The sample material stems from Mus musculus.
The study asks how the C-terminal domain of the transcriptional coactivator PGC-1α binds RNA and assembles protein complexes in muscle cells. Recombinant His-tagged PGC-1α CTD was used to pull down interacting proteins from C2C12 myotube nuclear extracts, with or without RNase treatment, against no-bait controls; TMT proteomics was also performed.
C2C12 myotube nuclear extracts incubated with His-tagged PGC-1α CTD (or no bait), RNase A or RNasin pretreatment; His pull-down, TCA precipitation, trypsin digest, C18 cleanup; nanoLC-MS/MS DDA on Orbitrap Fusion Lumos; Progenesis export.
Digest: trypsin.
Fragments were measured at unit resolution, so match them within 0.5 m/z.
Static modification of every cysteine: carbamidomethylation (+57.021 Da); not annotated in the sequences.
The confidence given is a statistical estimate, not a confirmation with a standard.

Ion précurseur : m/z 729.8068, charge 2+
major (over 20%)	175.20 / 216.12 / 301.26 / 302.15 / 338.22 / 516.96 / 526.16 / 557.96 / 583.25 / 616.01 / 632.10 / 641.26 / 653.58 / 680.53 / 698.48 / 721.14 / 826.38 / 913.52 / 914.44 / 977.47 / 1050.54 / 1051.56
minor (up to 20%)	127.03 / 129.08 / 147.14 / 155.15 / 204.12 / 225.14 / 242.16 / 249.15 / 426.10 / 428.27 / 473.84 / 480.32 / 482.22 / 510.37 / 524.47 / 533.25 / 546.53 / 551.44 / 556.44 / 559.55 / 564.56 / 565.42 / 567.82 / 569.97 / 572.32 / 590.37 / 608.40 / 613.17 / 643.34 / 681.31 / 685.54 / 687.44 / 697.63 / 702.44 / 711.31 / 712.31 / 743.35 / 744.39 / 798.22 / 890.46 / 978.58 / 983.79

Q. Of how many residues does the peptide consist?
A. It contains 11 residues.

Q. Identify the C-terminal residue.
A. That is arginine (R).

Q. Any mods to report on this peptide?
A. Yes. Present: oxidation on M6.

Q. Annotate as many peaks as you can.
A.
* 175.20 = y1 +R
* 338.22 = y2 +Y
* 743.35 = y5 +NYQ
* 890.46 = y6 +M(ox)
* 977.47 = y7 +S
* 557.96 = y8 2+ +H
* 216.12 = b2 +NT
* 482.22 = b4 +EH
* 721.14 = p-H2O 2+
* 978.58 = y7 iso1

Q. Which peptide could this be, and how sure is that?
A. NTEHSM(ox)NYQYR
Estimated confidence: 0.99

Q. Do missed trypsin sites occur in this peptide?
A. None.

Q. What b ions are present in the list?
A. b2 and b4.

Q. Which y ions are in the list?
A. y1, y2, y5, y6, y7 and y8.